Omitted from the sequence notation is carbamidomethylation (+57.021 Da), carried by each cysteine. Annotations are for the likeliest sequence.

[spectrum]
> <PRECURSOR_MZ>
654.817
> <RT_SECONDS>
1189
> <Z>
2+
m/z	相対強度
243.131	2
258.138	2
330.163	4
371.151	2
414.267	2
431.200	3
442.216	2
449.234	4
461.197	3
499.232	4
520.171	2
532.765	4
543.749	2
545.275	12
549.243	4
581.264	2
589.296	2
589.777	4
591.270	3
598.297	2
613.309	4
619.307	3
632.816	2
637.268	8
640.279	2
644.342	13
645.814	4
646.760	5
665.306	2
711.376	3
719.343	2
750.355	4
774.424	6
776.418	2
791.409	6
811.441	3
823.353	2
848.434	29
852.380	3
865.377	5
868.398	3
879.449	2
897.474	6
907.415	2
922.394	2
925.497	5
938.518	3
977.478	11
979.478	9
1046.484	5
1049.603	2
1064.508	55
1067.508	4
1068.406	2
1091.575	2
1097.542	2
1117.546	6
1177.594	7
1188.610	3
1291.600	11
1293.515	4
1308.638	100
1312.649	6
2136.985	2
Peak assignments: 330.163: internal-ISE | 532.765: y10++ | 545.275: y5+ | 589.296: y11++ | 644.342: y6+ | 645.814: precursor-H2O++ | 665.306: b6+ | 791.409: y7+ | 848.434: y8+ | 977.478: y9+ | 1046.484: y10-H2O+ | 1064.508: y10+ | 1177.594: y11+ | 1308.638: precursor+
Shortlist:
#1 MISEGFVQNGAR [0.99]
Mods: none
Elemental formula: C55H89N17O18S
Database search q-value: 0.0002
From protein: NAD(P)-binding protein (PDIGIT_LOCUS15729, A0A9W4UX38)
Residues: 26-37
Organism: Periconia digitata
Order taken from the database: Q8-R12

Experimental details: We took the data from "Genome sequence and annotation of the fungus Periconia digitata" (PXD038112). The sample analysed here came from Periconia digitata. Experimental condition: strain: Y3 (CNCM I-4278); material: mycelium. Proteins were proteolysed with trypsin. These spectra were measured on timsTOF Pro.